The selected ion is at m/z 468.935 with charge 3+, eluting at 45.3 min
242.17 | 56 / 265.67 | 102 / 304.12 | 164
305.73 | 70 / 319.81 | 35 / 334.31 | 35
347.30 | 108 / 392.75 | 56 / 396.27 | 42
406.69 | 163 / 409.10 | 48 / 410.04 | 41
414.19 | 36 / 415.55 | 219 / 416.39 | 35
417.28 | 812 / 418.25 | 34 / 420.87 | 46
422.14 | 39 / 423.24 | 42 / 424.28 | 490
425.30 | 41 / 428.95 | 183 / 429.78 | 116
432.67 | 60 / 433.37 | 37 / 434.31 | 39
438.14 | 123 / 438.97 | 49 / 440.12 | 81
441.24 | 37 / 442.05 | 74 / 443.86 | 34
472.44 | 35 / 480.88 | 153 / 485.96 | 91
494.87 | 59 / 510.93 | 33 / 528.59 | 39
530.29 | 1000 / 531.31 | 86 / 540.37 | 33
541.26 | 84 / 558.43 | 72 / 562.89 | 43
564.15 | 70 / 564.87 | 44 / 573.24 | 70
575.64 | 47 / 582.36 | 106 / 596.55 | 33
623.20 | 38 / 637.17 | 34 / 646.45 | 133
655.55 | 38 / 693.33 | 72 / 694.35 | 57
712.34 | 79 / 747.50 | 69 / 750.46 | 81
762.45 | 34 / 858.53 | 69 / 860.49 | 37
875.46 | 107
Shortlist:
  LKEGLNGYLIER [0.99]
Bonds covered: 8 of 11
Measured neutral mass: 1403.783 Da
Residues the ladder does not order: E3-L5, E11-R12
Peak assignments:
y4: 530.29
y3: 417.28
y2: 304.12
y11²⁺: 646.45
b8²⁺: 438.14
y5²⁺: 347.30
b8: 875.46
y10²⁺: 582.36
y4²⁺: 265.67
b9-H2O²⁺: 485.96
y4 M+1: 531.31
b5: 541.26
y6: 750.46
b7: 712.34
y5: 693.33
y7²⁺: 432.67
b9²⁺: 494.87
b2: 242.17
y3 M+1: 418.25

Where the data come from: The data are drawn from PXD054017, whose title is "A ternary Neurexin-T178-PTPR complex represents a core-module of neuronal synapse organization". Species in the dataset: Mus musculus and Rattus norvegicus. Experimental condition: material: brain membrane fraction; treatment: affinity purification with anti-CAC1E; method: Orbitrap Elite, CID top10. The digest was prepared with trypsin. Dissociation method: CID. Fragments were measured at unit resolution, so match them within 0.5 m/z.